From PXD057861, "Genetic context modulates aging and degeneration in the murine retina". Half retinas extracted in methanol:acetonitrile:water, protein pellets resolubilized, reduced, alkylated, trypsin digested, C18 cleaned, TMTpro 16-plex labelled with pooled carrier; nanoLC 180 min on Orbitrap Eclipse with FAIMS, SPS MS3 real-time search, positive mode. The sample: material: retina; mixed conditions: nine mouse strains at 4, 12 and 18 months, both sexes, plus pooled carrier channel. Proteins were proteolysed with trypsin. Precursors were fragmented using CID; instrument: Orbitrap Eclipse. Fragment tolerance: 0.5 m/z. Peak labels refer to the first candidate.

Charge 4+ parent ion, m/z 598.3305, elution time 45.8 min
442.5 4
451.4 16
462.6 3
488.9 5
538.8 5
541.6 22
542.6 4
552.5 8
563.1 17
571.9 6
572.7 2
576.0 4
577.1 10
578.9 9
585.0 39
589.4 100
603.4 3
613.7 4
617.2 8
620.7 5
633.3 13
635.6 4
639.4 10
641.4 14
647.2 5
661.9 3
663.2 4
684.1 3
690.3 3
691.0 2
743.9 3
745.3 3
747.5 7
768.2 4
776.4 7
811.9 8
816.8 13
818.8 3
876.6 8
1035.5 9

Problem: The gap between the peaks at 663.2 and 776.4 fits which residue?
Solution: The residue matching the gap of 113.2 is leucine or isoleucine (L/I), residue mass 113.1.

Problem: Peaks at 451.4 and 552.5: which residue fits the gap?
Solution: For a gap of 101.1, the match is threonine (T), with residue mass 101.0.

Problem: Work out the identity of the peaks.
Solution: 563.1 [y(8)^2+], 451.4 [y(1)], 633.3 [b(6)^2+], 639.4 [y(3)], 577.1 [y(11)^3+], 552.5 [y(2)], 811.9 [b(10)^2+], 876.6 [b(11)^2+], 747.5 [b(9)^2+], 776.4 [b(4)], 663.2 [b(3)], 661.9 [b(7)^2+]

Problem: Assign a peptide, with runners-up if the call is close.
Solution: [+304.2071]-QDDLGK[+304.2071]GGNEESTK[+304.2071] (confidence 0.99)

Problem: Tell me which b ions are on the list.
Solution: b3, b4, b6, b7, b9, b10 and b11.

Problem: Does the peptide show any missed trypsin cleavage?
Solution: The sequence shows 1: after K6.